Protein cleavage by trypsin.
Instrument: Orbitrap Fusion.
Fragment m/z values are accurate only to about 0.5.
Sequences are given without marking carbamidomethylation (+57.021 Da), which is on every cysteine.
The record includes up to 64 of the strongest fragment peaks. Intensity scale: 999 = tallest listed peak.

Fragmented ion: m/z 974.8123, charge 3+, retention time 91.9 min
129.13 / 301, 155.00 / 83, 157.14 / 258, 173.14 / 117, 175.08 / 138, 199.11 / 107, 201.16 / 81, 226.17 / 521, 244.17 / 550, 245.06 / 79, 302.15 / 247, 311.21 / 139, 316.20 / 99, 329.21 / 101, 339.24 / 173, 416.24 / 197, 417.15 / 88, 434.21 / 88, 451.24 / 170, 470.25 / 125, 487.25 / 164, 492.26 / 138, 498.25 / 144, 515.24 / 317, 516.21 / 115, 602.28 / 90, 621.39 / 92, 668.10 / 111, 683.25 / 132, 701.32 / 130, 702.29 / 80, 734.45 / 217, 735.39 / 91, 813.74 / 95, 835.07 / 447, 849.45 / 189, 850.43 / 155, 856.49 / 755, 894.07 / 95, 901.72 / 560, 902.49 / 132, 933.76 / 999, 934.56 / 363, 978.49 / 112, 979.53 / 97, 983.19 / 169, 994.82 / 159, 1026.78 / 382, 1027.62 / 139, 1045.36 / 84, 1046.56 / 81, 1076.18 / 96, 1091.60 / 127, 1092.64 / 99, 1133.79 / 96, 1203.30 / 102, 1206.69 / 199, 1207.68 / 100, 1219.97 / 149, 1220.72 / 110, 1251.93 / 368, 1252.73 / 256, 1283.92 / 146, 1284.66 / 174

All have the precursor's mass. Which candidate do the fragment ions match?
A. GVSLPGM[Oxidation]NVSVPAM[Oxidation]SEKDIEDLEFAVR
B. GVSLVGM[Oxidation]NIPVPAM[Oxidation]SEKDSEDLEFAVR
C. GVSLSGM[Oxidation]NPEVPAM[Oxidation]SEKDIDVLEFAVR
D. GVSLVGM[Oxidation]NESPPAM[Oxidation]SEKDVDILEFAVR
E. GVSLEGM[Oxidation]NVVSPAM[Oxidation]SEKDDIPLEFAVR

A
b and y ion matches: 18 for A, 12 for B, 11 for C, 9 for D and 11 for E.

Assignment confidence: very high, 99%
Fragment matches: 129.13 -> a2; 157.14 -> b2; 173.14 -> y3²⁺; 175.08 -> y1; 226.17 -> b3-H2O; 244.17 -> b3; 311.21 -> y5²⁺; 329.21 -> a4; 339.24 -> b4-H2O; 492.26 -> y4; 621.39 -> y5; 668.10 -> y11²⁺; 734.45 -> y6; 735.39 -> y6+i; 849.45 -> y7; 856.49 -> y23³⁺; 894.07 -> y24³⁺; 933.76 -> y16²⁺; 978.49 -> y8; 983.19 -> y17²⁺; 1026.78 -> y18²⁺; 1076.18 -> y19²⁺; 1091.60 -> y9; 1092.64 -> y9+i; 1206.69 -> y10 or y21²⁺; 1283.92 -> y23²⁺